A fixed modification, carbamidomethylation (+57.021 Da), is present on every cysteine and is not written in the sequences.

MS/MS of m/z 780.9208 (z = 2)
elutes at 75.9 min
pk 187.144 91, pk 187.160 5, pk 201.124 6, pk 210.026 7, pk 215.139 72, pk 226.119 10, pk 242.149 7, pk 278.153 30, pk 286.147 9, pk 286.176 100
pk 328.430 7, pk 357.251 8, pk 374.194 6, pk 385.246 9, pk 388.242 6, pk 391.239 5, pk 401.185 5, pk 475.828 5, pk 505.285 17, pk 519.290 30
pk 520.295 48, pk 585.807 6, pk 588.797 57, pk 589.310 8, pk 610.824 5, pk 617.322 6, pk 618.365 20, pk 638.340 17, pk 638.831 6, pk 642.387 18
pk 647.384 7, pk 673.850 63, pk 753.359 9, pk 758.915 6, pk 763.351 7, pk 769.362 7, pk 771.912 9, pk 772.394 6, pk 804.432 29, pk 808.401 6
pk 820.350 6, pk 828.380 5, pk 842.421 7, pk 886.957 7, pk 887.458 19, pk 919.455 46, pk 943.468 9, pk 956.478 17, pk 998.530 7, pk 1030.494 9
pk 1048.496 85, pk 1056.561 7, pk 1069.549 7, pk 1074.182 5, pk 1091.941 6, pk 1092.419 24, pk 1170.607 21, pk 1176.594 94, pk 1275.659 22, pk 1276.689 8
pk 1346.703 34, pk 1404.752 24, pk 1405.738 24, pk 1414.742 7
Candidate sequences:
- TIAVKEDGELNLMK, very high, 99%
Molecular formula: C67H117N17O23S
Theoretical neutral mass: 1559.8229 Da
Mass error: +2.7 ppm
Intensity explained: 70%
Backbone bonds with an ion: 11 of 13
Measured neutral mass: 1559.827 Da
Order not fixed by the main ion series: T1-I2, G8-E9
Interpreted peaks:
ion	m/z
y2	278.15
y3	391.24
y4	505.29
y5	618.37
y7	804.43
y8	919.46
y9	1048.50
y10	1176.59
y10++	588.80
y11	1275.66
y11++	638.34
y12	1346.70
y12++	673.85
b2	215.14
b3	286.18
b4	385.25
b6	642.39
b9	943.47
b10	1056.56
b11	1170.61
b11++	585.81
b13	1414.74
y9-H2O	1030.49
a2	187.14
a4	357.25
precursor-H2O++	771.91
precursor-NH3++	772.39

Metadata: Sampled organism(s): Homo sapiens. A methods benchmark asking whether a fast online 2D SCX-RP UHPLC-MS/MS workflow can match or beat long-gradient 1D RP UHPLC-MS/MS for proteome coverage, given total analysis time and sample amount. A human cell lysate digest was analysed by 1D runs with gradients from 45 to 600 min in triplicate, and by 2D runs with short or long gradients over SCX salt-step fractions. Fragmented by HCD.